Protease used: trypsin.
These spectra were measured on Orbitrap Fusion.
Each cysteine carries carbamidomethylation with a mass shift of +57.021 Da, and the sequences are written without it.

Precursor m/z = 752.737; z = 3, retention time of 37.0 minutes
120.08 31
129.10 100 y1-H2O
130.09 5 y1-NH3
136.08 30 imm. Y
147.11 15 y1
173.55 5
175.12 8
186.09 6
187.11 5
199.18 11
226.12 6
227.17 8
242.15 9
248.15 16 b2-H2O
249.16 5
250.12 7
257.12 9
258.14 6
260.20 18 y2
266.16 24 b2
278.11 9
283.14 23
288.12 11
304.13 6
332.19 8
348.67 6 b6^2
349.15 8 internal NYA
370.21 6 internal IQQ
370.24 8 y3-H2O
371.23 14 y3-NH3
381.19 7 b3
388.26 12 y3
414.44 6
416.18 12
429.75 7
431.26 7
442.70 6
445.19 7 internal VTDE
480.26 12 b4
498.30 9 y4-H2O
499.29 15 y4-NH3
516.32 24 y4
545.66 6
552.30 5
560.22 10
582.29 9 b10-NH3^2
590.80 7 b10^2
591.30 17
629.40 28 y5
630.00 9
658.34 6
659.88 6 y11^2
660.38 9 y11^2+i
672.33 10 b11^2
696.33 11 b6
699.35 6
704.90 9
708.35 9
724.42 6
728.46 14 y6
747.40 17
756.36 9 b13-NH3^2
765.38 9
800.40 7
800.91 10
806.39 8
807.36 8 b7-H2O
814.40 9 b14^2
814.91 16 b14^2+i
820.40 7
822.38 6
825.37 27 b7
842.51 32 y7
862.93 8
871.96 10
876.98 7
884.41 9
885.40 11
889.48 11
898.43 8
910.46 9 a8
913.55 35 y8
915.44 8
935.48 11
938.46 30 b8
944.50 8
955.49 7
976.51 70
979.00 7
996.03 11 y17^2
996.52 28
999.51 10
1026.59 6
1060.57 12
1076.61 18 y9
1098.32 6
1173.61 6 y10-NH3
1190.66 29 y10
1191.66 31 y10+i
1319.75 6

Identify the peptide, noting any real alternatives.
HKDVTDELKNYANVIQQLK (prob. 99%)